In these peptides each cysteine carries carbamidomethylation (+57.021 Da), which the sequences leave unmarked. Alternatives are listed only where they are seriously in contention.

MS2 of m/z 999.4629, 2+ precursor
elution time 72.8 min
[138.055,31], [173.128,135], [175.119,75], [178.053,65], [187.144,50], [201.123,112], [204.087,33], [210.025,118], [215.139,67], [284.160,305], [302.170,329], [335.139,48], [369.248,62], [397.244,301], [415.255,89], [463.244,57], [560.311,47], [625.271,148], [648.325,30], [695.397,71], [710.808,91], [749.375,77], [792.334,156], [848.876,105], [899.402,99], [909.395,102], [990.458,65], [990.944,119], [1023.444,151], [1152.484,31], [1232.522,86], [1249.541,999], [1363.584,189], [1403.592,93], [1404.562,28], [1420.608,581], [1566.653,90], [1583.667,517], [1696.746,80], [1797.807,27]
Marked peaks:
173.13 a2
175.12 y1
187.14 int(IT-CO)
201.12 b2
215.14 int(IT)
284.16 b3-H2O
302.17 b3
397.24 b4-H2O
415.26 b4
463.24 y3
560.31 b5-H2O
625.27 y10^2
648.33 y5
710.81 y12^2
749.38 b7
792.33 y13^2
848.88 y14^2
899.40 y15^2
909.40 y7
990.46 prec-H2O^2
990.94 prec-NH3^2
1023.44 y8
1152.48 y9
1232.52 b11-NH3
1249.54 b11
1363.58 y11
1403.59 y12-NH3
1420.61 y12
1566.65 y13-NH3
1583.67 y13
1696.75 y14
1797.81 y15
Candidate peptides: {"SITIYGNPENCTNACKR": 0.99}
PTMs: only the fixed ones; Elemental formula: C81H132N26O29S2; Theoretical neutral mass: 1996.9095 Da; Mass error: +0.9 ppm; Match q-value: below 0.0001; Protein: IGF-II mRNA-binding protein, isoform L (Imp, M9NF14); Protein positions: 190-206; Organism: Drosophila melanogaster; Measured neutral mass: 1996.911 Da; Stretches of unproven order: S1-I2, N13-A14, C15-K16

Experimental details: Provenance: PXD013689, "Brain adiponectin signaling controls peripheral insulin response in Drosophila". The sample was sourced from Drosophila melanogaster. Sample details: material: whole larvae lysate; extract: anti-Myc immunoprecipitation. Proteins were digested with trypsin. The data come from Q Exactive.